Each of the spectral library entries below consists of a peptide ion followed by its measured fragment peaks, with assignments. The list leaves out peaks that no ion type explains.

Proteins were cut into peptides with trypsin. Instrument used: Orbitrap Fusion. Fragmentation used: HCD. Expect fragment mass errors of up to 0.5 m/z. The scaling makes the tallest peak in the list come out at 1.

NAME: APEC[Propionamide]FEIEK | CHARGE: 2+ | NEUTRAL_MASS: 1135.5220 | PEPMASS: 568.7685
#ProductMz|rel. int.|Annotation
129.05|0.05|y1-H2O
141.07|0.11|a2
147.07|0.09|y1
169.06|0.09|b2
258.16|0.06|y2-H2O
276.12|0.06|y2
298.13|0.03|b3
389.23|0.06|y3
390.06|0.01|y3 13C
500.30|0.04|y4-H2O
518.27|0.03|y4
533.52|1.00|y8(2+)
665.35|0.08|y5
666.32|0.03|y5 13C
748.36|0.02|b6
839.42|0.20|y6
840.38|0.08|y6 13C
861.32|0.02|b7
950.44|0.05|y7-H2O
951.38|0.06|y7-NH3
952.40|0.03|y7-NH3 13C
968.41|0.22|y7
969.41|0.11|y7 13C
1065.53|0.06|y8
1066.46|0.02|y8 13C
$$$$
Est. probability: 90%

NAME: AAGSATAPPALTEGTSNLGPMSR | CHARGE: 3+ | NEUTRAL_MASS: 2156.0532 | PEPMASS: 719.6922
#ProductMz|rel. int.|Annotation
143.11|0.14|b2
175.04|0.11|y1
358.26|0.11|b5
441.28|0.17|b6-H2O
459.12|0.12|b6
490.29|0.38|y4
512.32|0.14|b7-H2O
547.33|0.62|y5
548.28|0.26|y5 13C
649.27|0.34|b15(2+)
660.42|0.20|y6
774.53|0.22|y7
814.61|1.00|y16(2+)
861.43|0.22|y8
908.40|0.17|b11
962.44|0.13|y9
1002.51|0.13|y10-NH3
1019.43|0.23|y10
1020.52|0.12|y10 13C
1043.59|0.16|y22(2+)
1148.54|0.25|y11
$$$$
Est. probability: 99%